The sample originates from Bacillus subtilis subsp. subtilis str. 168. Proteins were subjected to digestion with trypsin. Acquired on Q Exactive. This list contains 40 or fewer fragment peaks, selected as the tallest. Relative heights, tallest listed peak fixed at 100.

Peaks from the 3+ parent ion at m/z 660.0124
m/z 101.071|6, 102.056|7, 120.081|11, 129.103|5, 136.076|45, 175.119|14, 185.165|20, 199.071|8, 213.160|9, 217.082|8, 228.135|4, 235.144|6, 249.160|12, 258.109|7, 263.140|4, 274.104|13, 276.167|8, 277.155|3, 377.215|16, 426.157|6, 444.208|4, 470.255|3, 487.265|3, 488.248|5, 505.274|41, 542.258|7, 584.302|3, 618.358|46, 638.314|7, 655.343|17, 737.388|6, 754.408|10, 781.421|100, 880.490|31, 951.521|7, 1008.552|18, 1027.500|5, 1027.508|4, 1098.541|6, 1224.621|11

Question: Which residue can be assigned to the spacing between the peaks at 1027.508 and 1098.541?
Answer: Gap of 71.033 observed, consistent with residue mass 71.037 for alanine (A).

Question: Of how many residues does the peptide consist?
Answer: 18 residues long.

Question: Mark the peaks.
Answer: {"y1 +R": 175.12, "y2 +T": 276.17, "y3 +T": 377.22, "y4 +Q": 505.27, "y5 +I": 618.36, "y6 +Y": 781.42, "y7 +V": 880.49, "y8 +A": 951.52, "y9 +G": 1008.55, "y11 +SE": 1224.62, "b2 +LV": 213.16, "b5 +QEN": 584.30, "b6 +A": 655.34, "b7 +V": 754.41, "b10 +SEG": 1027.51, "b11 +A": 1098.54, "y4-H2O": 487.27, "y4-NH3": 488.25, "b6-NH3": 638.31, "b7-NH3": 737.39, "a2": 185.17, "SE-H2O internal": 199.07, "SE internal": 217.08, "VQ internal": 228.14, "VY-CO internal": 235.14, "YI-CO internal": 249.16, "QE internal": 258.11, "VY internal": 263.14, "SEG internal": 274.10, "YI internal": 277.16, "Imm-Q": 101.07, "Imm-E": 102.06, "Imm-Y": 136.08}

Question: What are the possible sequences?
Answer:
  LVQENAVSEGAVYIQTTR | 99%

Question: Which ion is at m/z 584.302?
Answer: The ion at m/z 584.302 is b5, corresponding to the first 5 residues (LVQEN), charge 1+.

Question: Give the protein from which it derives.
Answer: D-alanine aminotransferase (dat, O07597), residues 76 to 93.